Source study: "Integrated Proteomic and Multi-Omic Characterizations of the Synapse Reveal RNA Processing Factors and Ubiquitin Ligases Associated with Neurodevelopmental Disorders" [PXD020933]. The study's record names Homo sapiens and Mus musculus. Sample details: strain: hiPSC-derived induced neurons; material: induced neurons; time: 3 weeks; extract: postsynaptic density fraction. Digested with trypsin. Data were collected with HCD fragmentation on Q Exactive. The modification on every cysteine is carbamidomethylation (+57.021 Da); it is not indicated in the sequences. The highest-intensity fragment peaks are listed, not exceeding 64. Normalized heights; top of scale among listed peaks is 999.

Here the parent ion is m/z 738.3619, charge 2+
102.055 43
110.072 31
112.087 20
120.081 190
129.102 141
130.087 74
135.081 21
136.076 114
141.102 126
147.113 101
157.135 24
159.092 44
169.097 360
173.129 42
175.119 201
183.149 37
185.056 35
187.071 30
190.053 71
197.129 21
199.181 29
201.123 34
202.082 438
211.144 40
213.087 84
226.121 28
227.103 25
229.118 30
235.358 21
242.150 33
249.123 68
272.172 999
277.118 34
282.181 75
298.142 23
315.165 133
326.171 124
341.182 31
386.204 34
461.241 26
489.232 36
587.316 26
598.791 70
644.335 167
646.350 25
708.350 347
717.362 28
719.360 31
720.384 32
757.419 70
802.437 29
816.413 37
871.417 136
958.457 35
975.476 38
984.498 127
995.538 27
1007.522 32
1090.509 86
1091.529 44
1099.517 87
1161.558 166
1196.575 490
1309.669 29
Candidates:
1) SNLADW(diox)LGSLDPR 0.90
Mods: dioxidation on W6
Formula: C63H98N18O23
Error: +2.7 ppm
Explained intensity: 46%
Neutral mass: 1474.709 Da
Fragment ions:
imm(R-NH3): 112.087
imm(W): 159.092
int(SL-CO): 173.129
y1: 175.119
b2-NH3: 185.056
int(AD): 187.071
int(SL): 201.123
b2: 202.082
int(DP): 213.087
int(LD): 229.118
y2: 272.172
b3-NH3: 298.142
b3: 315.165
int(LDP): 326.171
b4: 386.204
y5: 587.316
y6: 644.335
y7: 757.419
y8-NH3: 958.457
y8: 975.476
y9: 1090.509
y10: 1161.558